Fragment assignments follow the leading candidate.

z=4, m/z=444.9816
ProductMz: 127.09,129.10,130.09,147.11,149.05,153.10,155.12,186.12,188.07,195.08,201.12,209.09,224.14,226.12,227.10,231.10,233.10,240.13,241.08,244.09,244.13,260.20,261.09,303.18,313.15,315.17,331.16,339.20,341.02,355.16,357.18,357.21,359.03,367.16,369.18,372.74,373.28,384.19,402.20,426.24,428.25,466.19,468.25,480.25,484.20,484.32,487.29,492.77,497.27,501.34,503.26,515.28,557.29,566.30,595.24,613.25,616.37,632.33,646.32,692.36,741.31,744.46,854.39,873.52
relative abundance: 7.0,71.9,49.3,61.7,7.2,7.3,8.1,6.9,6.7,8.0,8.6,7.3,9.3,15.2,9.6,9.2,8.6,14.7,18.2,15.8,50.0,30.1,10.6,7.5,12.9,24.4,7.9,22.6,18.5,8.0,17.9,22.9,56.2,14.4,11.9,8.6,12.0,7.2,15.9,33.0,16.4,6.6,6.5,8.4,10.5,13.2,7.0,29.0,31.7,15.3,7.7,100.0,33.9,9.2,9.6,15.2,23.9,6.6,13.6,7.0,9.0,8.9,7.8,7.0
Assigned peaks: 147.11 y1, 260.20 y2, 373.28 y3, 501.34 y4, 616.37 y5, 744.46 y6, 372.74 y6++, 566.30 y9++, 244.13 b2, 357.21 b3, 515.28 b5, 646.32 b6, 129.10 y1-H2O, 130.09 y1-NH3, 484.32 y4-NH3, 428.25 y7-H2O++, 492.77 y8-H2O++, 557.29 y9-H2O++, 226.12 b2-H2O, 227.10 b2-NH3, 339.20 b3-H2O, 426.24 b4-H2O, 497.27 b5-H2O, 487.29 a5, 201.12 IS internal, 233.10 ME-CO internal, 244.09 DQ internal, 261.09 ME internal, 357.18 DQL internal
Sequence: KDISAMEEEKDQLIK
Posterior probability: 99%
Modifications: none
Chemical formula: C75H129N19O28S
Mass error: -0.1 ppm
Explained intensity: 65%
Backbone bonds with an ion: 10 of 14
Source protein: Intraflagellar transport protein 81 homolog (IFT81, Q8WYA0)
Protein's organism: Homo sapiens
Precursor neutral mass: 1775.897 Da
Residues the ladder does not order: K1-D2, S4-A5

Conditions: The biological source of the sample is Homo sapiens. Protein digestion was performed with trypsin. Fragmentation method: HCD.